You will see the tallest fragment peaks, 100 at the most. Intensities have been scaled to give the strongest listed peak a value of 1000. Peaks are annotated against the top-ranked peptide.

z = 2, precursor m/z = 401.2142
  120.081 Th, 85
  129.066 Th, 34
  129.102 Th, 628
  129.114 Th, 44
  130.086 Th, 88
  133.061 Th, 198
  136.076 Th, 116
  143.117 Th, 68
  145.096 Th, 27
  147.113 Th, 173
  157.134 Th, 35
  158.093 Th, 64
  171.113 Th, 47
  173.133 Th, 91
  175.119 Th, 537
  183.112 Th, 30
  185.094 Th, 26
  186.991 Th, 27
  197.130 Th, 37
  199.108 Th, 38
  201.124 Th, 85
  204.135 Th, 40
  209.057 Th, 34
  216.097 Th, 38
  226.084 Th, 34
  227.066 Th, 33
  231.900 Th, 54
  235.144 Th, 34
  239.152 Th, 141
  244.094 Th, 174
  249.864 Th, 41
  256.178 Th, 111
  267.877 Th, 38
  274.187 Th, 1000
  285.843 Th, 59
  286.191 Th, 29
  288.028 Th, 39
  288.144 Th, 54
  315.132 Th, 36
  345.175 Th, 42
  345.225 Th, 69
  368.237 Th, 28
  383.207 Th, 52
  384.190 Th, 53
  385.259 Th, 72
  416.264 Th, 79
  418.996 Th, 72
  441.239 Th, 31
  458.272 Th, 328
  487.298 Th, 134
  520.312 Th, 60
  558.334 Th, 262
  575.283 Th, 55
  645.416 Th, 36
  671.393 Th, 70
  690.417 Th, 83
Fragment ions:
129.114	imm(R)
158.093	y1-NH3
175.119	y1
216.097	a2
226.084	b2-H2O
227.066	b2-NH3
244.094	b2
315.132	b3
345.225	y3
416.264	y4
487.298	y5
558.334	y6
Assignment: DQAAAGIR
Match confidence: fairly high
Next best: none in contention
Mods: none | Molecular formula: C32H56N12O12 | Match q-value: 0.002 | Protein match: Pleckstrin homology domain-containing protein 1 (PH1, Q9ST43) | Position in protein: 60-67 | Organism: Arabidopsis thaliana | Precursor neutral mass: 800.414 Da | Residues whose order the peaks leave open: D1-Q2, G6-I7

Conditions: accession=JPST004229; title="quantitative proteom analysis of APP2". Organism(s): Arabidopsis thaliana. Enzyme used for proteolysis: trypsin. Fragmentation: HCD; instrument: Orbitrap Exploris 480.